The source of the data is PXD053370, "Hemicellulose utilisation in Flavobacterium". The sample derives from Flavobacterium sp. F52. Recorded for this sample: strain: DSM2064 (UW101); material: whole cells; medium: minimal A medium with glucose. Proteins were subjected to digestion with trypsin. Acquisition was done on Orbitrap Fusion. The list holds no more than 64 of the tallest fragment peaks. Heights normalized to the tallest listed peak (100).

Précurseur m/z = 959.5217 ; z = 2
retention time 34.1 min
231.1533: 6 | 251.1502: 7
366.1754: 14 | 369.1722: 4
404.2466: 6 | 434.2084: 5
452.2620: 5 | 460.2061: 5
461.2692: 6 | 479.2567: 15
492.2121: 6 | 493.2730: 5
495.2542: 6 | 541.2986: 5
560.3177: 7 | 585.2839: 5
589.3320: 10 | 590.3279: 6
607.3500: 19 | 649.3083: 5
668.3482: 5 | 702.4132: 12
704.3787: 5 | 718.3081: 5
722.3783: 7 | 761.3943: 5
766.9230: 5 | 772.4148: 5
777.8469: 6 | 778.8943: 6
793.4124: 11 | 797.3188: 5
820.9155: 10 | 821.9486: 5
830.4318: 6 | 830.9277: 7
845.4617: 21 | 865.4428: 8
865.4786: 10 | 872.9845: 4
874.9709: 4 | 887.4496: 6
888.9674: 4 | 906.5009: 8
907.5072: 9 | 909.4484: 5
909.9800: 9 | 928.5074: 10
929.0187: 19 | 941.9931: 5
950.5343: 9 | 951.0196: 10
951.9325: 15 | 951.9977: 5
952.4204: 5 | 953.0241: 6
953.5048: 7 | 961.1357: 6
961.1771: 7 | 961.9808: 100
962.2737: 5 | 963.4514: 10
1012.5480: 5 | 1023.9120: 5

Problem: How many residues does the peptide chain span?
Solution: A total of 17 residues.

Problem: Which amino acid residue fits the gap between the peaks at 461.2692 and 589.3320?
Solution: For a gap of 128.0628, the match is glutamine (Q), with residue mass 128.0586.

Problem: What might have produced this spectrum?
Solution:
1. VEHIKDAIFYLQGSGIK (confidence 99%)

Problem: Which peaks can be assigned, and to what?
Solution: y15^2 (845.4617) | b5 (607.3500) | b4 (479.2567) | b3 (366.1754) | y7 (702.4132) | b7 (793.4124) | y8 (865.4786) | p-NH3^2 (951.0196) | y6 (589.3320) | b15-H2O^2 (820.9155) | b8 isotope (907.5072) | y16^2 (909.9800) | p-H2O^2 (950.5343) | b8 (906.5009) | b6 (722.3783) | y5 (461.2692) | b5-NH3 (590.3279) | y4 (404.2466) | int. AIFY (495.2542) | b6-H2O (704.3787) | y9 (1012.5480)

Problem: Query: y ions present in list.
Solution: y4, y5, y6, y7, y8, y9, y15 and y16.

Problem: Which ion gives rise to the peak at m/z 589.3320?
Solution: m/z 589.3320: y6, the last 6 residues (QGSGIK), charge 1+.

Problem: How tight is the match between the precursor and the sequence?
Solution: Against the calculated m/z of 959.5253, the error is -3.7 ppm.

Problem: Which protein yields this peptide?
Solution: TrmH family tRNA/rRNA methyltransferase (BB050_02109, A0AAC9D093, Flavobacterium anhuiense), residues 168 to 184 (not unique: other genes encoding it, 2).